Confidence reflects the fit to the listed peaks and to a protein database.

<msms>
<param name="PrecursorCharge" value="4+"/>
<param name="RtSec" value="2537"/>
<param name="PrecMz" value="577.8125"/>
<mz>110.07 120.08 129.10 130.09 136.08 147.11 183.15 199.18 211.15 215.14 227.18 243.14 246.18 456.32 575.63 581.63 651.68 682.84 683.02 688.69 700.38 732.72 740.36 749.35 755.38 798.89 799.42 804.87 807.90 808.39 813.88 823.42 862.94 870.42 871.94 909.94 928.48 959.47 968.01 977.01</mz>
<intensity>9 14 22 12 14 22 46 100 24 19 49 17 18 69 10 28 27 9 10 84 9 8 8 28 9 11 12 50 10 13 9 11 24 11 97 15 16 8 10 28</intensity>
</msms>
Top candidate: ILEPLPSFKFEGIVEDPLVK, carrying a calcium ion in place of two protons (+37.947 Da) at an undetermined site (90%)
Protein match: Tungsten-containing formylmethanofuran dehydrogenase 2 subunit C (fwdC, P0CW43) | Residues: 212-231 | Organism: Methanococcus maripaludis | Precursor neutral mass: 2307.221 Da
Interpreted peaks: y1 = 147.11, y2 = 246.18, y4 = 456.32, y6 = 700.38, y14²⁺ = 823.42, y15²⁺ = 871.94, y15³⁺ = 581.63, y16²⁺ = 928.48, y17²⁺ = 977.01, y17³⁺ = 651.68, b2 = 227.18, b13²⁺ = 755.38, y1-H2O = 129.10, y1-NH3 = 130.09, y15-H2O²⁺ = 862.94, y17-H2O²⁺ = 968.01, a2 = 199.18, PL-CO internal = 183.15, PL internal = 211.15, LE-CO internal = 215.14, LE internal = 243.14, imm(F) = 120.08

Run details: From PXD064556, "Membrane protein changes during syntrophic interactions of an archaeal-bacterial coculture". Species listed for the study: Nitratidesulfovibrio vulgaris str. Hildenborough and Methanococcus maripaludis S2. The sample: treatment: monoculture; material: whole cells; medium: CCMA medium, anaerobic, 37 °C; time: stationary phase. Digestion of the proteins employed trypsin. Acquisition: HCD on Orbitrap Exploris 480.